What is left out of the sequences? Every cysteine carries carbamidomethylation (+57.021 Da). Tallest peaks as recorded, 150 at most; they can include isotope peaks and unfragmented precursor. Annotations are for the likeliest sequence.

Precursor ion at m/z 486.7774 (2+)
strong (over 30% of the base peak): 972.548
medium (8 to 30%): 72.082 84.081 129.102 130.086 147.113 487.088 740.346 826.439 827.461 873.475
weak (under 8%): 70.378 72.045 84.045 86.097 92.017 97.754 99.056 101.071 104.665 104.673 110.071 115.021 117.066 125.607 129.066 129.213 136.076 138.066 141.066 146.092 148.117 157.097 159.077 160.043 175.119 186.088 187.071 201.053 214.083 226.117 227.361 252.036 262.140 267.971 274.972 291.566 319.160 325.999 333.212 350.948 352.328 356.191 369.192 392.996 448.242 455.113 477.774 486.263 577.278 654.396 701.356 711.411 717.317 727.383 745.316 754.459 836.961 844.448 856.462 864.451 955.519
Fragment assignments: y1 (147.113), y2 (262.140), y3 (319.160), y8 (873.475), b2 (157.097), b6 (654.396), b7 (711.411), b8 (826.439), y1-NH3 (130.086), y8-NH3 (856.462), a2 (129.102), precursor-H2O²⁺ (477.774), precursor (972.548), imm. V (72.082), imm. E-H2O (84.045), imm. K-NH3 (84.081), imm. L/I (86.097), y1 M+1 (148.117)
Peptide candidates: {"VGIRVEGDK": "99%"}
PTMs: none
Formula: C41H73N13O14
Precursor error: +0.3 ppm
Explained intensity: 61%
Bonds covered: 5 of 8
From protein: Large ribosomal subunit protein uL24 (rplX, A5FMY9)
Location: 84-92
Protein's organism: Flavobacterium johnsoniae
Precursor neutral mass: 971.540 Da
Order not fixed by the main ion series: I3-E6

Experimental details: organism=Flavobacterium johnsoniae. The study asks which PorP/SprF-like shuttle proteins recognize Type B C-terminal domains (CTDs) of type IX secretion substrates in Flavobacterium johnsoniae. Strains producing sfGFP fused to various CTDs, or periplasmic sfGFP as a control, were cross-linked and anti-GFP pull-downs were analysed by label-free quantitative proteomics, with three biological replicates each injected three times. Experimental condition: strain: CJ1827 (streptomycin-resistant derivative of ATCC 17061); material: cell lysate; medium: Casitone Yeast Extract (CYE); extract: anti-GFP co-immunoprecipitation after DSSO cross-linking. The sample was digested using trypsin. Spectra from Q Exactive Plus. The software merged each recognised isotope cluster into one peak at charge 1.